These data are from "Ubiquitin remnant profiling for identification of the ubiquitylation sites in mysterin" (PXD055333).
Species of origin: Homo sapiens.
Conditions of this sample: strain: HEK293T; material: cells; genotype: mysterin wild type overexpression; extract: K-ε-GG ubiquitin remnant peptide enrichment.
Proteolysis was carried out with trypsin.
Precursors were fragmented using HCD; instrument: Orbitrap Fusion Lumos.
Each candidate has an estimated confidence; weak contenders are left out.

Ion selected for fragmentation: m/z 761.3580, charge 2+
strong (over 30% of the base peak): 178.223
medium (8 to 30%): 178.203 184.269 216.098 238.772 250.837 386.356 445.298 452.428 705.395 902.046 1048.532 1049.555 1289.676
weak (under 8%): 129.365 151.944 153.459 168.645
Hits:
* SQEEPGK[+114.0429]GSFWR | 0.60
* none of these | 0.40
Fragment annotation:
1048.532	y8+
216.098	b2+